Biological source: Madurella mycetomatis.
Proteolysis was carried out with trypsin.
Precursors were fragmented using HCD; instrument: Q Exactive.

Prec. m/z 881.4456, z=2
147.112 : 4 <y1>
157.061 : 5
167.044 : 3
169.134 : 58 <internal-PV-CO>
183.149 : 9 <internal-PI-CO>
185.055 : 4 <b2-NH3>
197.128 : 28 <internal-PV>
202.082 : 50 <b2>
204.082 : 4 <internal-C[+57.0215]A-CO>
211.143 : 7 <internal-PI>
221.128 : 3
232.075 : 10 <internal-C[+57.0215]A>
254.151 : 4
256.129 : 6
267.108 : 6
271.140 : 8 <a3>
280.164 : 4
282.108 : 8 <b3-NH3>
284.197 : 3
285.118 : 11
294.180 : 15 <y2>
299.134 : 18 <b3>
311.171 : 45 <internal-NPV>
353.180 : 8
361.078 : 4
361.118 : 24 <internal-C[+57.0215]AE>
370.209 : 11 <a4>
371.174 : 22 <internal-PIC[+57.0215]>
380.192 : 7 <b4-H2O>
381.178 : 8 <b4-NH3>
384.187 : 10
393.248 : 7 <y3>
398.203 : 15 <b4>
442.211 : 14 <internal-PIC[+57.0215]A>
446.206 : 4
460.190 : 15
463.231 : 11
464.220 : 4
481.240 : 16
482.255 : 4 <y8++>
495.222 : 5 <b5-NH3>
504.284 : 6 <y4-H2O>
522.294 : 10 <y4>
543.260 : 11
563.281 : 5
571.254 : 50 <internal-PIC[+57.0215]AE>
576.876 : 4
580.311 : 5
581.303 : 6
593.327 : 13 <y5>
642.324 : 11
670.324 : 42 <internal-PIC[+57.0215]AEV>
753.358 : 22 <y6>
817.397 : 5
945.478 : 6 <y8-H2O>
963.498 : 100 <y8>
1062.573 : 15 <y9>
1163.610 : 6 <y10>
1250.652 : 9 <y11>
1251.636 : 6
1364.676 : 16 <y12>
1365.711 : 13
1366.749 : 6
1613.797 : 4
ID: SNPVNSTVPIC[+57.0215]AEVFK [99%]
Mods: carbamidomethylation on C11 | Chemical formula: C77H124N20O25S | Mass error: -0.0 ppm | Matched intensity: 78% | Bond coverage: 13 of 15 | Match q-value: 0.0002 | Protein: Malate dehydrogenase (MMYC01_200579, A0A175WGL9) | Position in protein: 137-152 | Organism: Madurella mycetomatis | Order not shown by the fragments: S1-N2, P9-I10